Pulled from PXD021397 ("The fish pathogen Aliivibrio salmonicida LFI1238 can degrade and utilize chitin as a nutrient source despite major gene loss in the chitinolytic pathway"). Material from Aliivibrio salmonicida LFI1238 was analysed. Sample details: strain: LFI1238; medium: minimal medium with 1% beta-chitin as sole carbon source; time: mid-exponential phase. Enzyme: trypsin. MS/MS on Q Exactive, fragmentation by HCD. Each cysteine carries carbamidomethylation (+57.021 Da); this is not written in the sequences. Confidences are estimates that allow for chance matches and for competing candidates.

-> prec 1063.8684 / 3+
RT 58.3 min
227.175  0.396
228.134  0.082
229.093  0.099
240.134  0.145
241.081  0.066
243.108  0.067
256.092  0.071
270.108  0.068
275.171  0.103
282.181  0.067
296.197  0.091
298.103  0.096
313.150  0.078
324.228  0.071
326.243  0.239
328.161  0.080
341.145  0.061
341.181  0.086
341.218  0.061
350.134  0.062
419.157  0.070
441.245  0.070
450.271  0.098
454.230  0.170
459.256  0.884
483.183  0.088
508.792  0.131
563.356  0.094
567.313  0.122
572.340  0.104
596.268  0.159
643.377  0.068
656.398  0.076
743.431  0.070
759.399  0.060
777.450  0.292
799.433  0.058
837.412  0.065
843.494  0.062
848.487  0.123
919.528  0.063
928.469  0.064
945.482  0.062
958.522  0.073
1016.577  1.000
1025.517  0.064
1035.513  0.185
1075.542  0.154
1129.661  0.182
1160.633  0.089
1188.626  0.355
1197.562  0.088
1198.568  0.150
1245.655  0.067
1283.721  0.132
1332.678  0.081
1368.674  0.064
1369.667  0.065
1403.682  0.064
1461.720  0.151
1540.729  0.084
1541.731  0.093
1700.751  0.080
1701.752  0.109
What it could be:
* EAVETLREFIGSEYGESYLPAAPIIYGSK, near certain
Modifications: none
Elemental formula: C146H221N33O47
Theoretical neutral mass: 3188.5918 Da
Precursor error: -2.6 ppm
Explained intensity: 45%
Cleavages seen: 14 of 28
Protein: DNA topoisomerase 1 (topA, B6EJI6)
Residues: 336-364
Organism: Aliivibrio salmonicida
Precursor neutral mass: 3188.583 Da
Residues the ladder does not order: E1-R7, Y14-Y18, P23-I24, Y26-K29
What each peak is: int PAA at 240.134 | int LPA at 282.181 | int PII at 324.228 | int EYG at 350.134 | int PAAPI at 450.271 | y4 at 454.230 | y10^2 at 508.792 | int PAAPII at 563.356 | y5 at 567.313 | y7 at 777.450 | b7 at 799.433 | y8 at 848.487 | y9 at 919.528 | b8 at 928.469 | y10 at 1016.577 | b9 at 1075.542 | y11 at 1129.661 | a10 at 1160.633 | b10 at 1188.626 | b22-NH3^2 at 1198.568 | b11 at 1245.655 | b12 at 1332.678 | b13 at 1461.720
Probably mixed in: EEGANIQIVWPDKGTIFWM[Oxidation]DSLAIPSGAK (3+, m/z 1063.87): y3 at 275.171 | y5 at 459.256 | y6 at 572.340 | y7 at 643.377 | y9 at 843.494 | y10 at 958.522